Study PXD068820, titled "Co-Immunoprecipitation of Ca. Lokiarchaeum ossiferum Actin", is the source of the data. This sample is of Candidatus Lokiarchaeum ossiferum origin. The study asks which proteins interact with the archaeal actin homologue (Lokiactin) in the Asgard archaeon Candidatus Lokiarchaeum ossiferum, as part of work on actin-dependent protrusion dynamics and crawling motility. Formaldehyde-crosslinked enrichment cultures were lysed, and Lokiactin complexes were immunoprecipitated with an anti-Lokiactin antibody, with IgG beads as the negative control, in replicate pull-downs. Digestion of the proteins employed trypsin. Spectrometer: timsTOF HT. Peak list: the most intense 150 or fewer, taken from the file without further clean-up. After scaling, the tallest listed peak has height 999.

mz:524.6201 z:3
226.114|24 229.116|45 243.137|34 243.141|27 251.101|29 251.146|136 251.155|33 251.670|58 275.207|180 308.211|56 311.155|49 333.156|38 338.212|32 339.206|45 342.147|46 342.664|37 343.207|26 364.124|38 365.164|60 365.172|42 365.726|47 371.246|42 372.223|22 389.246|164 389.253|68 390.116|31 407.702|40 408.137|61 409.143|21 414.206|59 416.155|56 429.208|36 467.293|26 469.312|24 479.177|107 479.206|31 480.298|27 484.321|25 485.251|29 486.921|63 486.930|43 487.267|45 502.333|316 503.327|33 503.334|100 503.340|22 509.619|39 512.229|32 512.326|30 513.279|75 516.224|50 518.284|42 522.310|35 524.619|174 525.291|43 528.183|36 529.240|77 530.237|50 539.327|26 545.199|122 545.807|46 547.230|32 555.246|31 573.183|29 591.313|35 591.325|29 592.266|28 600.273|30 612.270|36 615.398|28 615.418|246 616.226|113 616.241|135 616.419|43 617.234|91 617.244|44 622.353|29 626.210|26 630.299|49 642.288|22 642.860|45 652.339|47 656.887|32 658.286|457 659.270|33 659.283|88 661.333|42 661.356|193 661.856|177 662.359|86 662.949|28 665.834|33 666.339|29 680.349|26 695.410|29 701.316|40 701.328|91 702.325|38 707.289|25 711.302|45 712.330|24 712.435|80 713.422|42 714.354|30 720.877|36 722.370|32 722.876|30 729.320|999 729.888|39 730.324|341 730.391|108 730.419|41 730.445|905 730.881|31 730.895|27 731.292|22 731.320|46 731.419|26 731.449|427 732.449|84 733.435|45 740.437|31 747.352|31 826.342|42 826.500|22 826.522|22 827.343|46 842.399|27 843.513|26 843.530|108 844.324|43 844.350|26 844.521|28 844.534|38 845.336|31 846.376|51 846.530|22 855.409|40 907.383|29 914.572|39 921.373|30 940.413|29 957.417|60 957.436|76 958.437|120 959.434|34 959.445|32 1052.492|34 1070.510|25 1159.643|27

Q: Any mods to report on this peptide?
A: No, nothing to report.

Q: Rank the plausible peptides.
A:
* IHYDEAIDIINKK	almost certain

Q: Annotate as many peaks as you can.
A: 275.207 is y2 | 389.253 is y3 | 502.333 is y4 | 251.670 is y4 2+ | 615.418 is y5 | 308.211 is y5 2+ | 730.445 is y6 | 365.726 is y6 2+ | 843.530 is y7 | 914.572 is y8 | 522.310 is y9 2+ | 661.356 is y11 2+ | 729.888 is y12 2+ | 486.921 is y12 3+ | 251.146 is b2 | 414.206 is b3 | 529.240 is b4 | 658.286 is b5 | 729.320 is b6 | 365.164 is b6 2+ | 842.399 is b7 | 957.436 is b8 | 1070.510 is b9 | 372.223 is y3-NH3 | 484.321 is y4-H2O | 712.435 is y6-H2O | 713.422 is y6-NH3 | 826.500 is y7-NH3 | 652.339 is y11-H2O 2+ | 720.877 is y12-H2O 2+ | 711.302 is b6-H2O | 1052.492 is b9-H2O | 701.328 is a6 | 524.619 is precursor 3+ | 229.116 is int(ID) | 408.137 is int(YDE) | 416.155 is int(HYD) | 469.312 is int(IINK) | 479.177 is int(YDEA) | 545.199 is int(HYDE) | 409.143 is int(YDE) iso1 | 503.334 is y4 iso1 | 503.340 is y4 iso1 | 616.419 is y5 iso1 | 661.856 is y11 2+ iso1 | 662.359 is y11 2+ iso2 | 702.325 is a6 iso1 | 730.324 is b6 iso1